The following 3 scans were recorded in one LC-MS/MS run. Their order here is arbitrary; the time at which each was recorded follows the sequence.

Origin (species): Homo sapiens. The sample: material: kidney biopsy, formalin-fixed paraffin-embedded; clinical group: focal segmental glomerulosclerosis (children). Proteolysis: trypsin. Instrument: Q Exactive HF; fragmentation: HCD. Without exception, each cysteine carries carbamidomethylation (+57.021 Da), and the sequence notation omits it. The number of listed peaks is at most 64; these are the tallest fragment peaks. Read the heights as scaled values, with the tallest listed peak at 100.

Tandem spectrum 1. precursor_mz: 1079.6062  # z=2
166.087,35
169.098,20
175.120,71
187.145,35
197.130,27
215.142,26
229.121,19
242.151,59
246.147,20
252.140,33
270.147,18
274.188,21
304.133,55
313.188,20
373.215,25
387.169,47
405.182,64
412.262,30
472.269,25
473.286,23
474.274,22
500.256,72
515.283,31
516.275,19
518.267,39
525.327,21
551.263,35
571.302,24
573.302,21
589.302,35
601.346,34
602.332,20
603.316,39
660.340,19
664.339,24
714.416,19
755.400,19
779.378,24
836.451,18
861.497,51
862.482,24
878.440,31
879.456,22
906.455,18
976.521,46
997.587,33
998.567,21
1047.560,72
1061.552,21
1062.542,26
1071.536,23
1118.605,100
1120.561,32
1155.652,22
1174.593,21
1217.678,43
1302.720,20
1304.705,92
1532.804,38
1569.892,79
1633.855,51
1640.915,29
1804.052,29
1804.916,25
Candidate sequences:
* AAVIGLTK[+100.0160]SVAADFIQQGIR [90%]
Fragment ions: y1+ +R (175.12), y4+ +QGI (473.29), y5+ +Q (601.35), y6+ +I (714.42), y7+ +F (861.50), y8+ +D (976.52), y9+ +A (1047.56), y10+ +A (1118.61), y11+ +V (1217.68), y12+ +S (1304.71), y13+ +K[+100.0160] (1532.80), y14+ +T (1633.86), b3+ +AAV (242.15), b5+ +IG (412.26), AADF internal (405.18)
Elution time: 69.9 minutes

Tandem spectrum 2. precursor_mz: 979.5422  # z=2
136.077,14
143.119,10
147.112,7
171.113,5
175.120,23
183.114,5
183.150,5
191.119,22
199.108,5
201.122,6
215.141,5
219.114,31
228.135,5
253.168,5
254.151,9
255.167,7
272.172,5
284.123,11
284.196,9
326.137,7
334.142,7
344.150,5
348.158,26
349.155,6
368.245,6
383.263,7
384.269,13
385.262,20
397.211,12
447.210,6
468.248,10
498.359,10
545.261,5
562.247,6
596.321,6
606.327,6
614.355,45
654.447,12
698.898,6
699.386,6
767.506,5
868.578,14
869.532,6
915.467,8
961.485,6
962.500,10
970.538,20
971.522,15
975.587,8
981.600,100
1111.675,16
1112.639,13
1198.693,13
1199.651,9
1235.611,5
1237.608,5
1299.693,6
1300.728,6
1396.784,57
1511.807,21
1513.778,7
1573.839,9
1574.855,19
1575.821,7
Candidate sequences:
* AFQ[+0.9840]VDPTSGSVTLGVLPLR [99%]
Fragment ions: y1+ +R (175.12), y3+ +PL (385.26), y7+ (767.51), y8+ +T (868.58), y11+ +GSV (1111.68), y12+ +S (1198.69), y14++ +PT (698.90), b2+ +AF (219.11), b3+ +Q[+0.9840] (348.16), b5+ +VD (562.25), b16+ (1573.84), a2+ (191.12), precursor-H2O++ (970.54), Q[+0.9840]VD internal (344.15)
Elution time: 62.8 minutes

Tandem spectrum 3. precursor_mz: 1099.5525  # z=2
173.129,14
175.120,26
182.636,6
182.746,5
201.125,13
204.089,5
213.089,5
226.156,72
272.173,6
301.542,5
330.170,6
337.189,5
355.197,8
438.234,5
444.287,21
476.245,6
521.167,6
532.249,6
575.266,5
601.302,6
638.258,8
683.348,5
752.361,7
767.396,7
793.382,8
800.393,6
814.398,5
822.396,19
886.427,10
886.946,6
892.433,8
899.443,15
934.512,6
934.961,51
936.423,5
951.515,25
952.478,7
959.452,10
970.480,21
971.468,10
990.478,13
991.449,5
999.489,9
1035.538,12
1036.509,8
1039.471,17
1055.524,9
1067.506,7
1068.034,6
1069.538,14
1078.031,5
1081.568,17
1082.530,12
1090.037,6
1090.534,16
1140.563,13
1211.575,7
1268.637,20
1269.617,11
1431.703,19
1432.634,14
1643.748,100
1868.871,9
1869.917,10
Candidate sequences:
* TVQ[+0.9840]PKPDYGAAVAFFEETAR [99%]
Fragment ions: y1+ +R (175.12), y4+ +ETA (476.25), y6+ +FE (752.36), y7+ +F (899.44), y8+ +A (970.48), y9+ +V (1069.54), y10+ +A (1140.56), y12+ +GA (1268.64), y13+ +Y (1431.70), y15+ +PD (1643.75), y15++ (822.40), y16++ +K (886.43), y17++ +P (934.96), y18++ +Q[+0.9840] (999.49), b2+ +TV (201.13), b3+ +Q[+0.9840] (330.17), b7+ (767.40), y18-H2O++ (990.48), b12-NH3+ (1211.58), a2+ (173.13), precursor-H2O++ (1090.53), PD internal (213.09), PK internal (226.16), Q[+0.9840]PK internal (355.20), PKPD internal (438.23), PKPDY internal (601.30)
Elution time: 48.6 minutes